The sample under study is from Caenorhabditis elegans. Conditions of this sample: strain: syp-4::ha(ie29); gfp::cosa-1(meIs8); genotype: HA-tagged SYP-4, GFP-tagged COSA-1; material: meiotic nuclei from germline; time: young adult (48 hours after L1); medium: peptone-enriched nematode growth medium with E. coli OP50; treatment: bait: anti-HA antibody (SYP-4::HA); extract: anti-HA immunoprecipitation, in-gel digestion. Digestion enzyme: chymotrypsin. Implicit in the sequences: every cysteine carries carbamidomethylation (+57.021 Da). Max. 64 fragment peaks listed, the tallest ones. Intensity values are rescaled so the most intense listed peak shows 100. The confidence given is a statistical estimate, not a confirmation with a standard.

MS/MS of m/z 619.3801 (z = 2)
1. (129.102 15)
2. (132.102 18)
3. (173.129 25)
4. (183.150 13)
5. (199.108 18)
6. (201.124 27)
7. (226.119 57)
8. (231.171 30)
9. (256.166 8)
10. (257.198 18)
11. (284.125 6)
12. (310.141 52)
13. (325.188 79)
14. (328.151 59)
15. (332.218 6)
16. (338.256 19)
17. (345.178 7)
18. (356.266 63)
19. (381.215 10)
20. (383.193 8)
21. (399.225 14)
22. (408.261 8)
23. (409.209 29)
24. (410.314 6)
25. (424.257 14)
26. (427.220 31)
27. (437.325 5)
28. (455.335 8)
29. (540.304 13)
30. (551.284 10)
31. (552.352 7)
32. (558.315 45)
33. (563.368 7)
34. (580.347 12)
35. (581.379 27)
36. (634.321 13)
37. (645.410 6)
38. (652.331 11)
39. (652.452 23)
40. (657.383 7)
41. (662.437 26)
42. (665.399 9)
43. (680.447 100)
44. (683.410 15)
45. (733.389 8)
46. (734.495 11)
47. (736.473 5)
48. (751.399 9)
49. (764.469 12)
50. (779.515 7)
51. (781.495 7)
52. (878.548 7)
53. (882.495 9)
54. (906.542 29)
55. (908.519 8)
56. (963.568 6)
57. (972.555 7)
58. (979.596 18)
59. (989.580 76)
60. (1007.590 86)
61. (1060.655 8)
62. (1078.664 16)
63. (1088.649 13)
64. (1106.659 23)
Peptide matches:
- KKVPQVPETVL (confidence 99%)
Modified residues: none
Intensity explained: 77%
Backbone bonds with an ion: 7 of 10
Source protein: Large ribosomal subunit protein uL30 (rpl-7, O01802)
Organism: Caenorhabditis elegans
Precursor neutral mass: 1236.746 Da
Stretches of unproven order: P4-Q5, P7-E8
Labelled peaks:
m/z 132.102: y_1
m/z 173.129: internal TV-CO
m/z 201.124: internal TV
m/z 226.119: internal PQ
m/z 231.171: y_2
m/z 257.198: b_2
m/z 310.141: internal PET-H2O
m/z 325.188: internal VPQ
m/z 328.151: internal PET
m/z 332.218: y_3
m/z 338.256: b_3-H2O
m/z 356.266: b_3
m/z 424.257: internal VPQV
m/z 427.220: internal VPET
m/z 540.304: y_5-H2O
m/z 551.284: internal PQVPE
m/z 558.315: y_5
m/z 563.368: b_5-H2O
m/z 581.379: b_5
m/z 652.331: internal PQVPET
m/z 652.452: a_6
m/z 657.383: y_6
m/z 662.437: b_6-H2O
m/z 680.447: b_6
m/z 878.548: a_8
m/z 882.495: y_8
m/z 906.542: b_8
m/z 979.596: a_9
m/z 989.580: b_9-H2O
m/z 1007.590: b_9
m/z 1078.664: a_10
m/z 1088.649: b_10-H2O
m/z 1106.659: b_10